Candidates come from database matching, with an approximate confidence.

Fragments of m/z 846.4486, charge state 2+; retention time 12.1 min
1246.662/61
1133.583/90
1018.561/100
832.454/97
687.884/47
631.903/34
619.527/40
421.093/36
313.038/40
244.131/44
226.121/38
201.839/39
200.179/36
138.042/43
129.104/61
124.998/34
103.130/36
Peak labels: 129.104: y1-H2O | 244.131: int(DK) | 687.884: y14^2+ | 832.454: y9 | 1018.561: y11 | 1133.583: y12 | 1246.662: y13
Possible identities:
- TTDKLDSVGNTTAAVAK - 90%
Modified residues: none | Molecular formula: C70H122N20O28 | Calculated monoisotopic mass: 1690.8737 Da | Mass error: +5.3 ppm | Bond coverage: 5 of 16 | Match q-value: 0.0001 | Protein's organism: Acididesulfobacillus acetoxydans | Measured neutral mass: 1690.883 Da

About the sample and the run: Sample origin: Acididesulfobacillus acetoxydans. Recorded for this sample: strain: DSM 29876; material: cells; medium: anoxic basal medium with glycerol and yeast extract; time: mid-exponential phase; treatment: sulfate as electron acceptor (20 mM sulfate). The proteins had been digested by trypsin. Instrument = Orbitrap Exploris 480; fragmentation = HCD.